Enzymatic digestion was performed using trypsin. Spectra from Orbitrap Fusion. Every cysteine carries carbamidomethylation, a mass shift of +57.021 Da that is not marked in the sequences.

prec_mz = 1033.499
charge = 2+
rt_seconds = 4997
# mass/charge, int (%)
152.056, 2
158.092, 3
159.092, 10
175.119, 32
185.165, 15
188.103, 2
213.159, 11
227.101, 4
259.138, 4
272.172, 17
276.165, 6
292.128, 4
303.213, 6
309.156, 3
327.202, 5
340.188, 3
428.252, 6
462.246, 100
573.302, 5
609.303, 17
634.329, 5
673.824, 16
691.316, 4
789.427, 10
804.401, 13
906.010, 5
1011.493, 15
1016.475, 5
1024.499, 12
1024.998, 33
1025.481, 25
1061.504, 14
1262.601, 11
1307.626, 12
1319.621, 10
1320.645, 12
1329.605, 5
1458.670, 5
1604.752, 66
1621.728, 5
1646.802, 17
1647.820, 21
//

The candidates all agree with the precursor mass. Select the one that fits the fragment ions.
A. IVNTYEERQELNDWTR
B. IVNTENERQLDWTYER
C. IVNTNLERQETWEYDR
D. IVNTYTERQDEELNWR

Answer: A
Matching b and y ions: 13 for A, 4 for B, 4 for C and 4 for D.

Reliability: 0.99
Identified fragments: [(158.09, "y1-17"), (159.09, "imm W"), (175.12, "y1"), (185.17, "a2"), (213.16, "b2"), (259.14, "y2-17"), (276.17, "y2"), (327.20, "b3"), (428.25, "b4"), (462.25, "y3"), (573.30, "b5-18"), (609.30, "y9(2+)"), (673.82, "y10(2+)"), (691.32, "y5"), (804.40, "y6"), (1024.50, "parent-18(2+)"), (1061.50, "y8"), (1262.60, "b10"), (1329.61, "y10-17"), (1458.67, "y11-17"), (1604.75, "b13"), (1621.73, "y12-17")]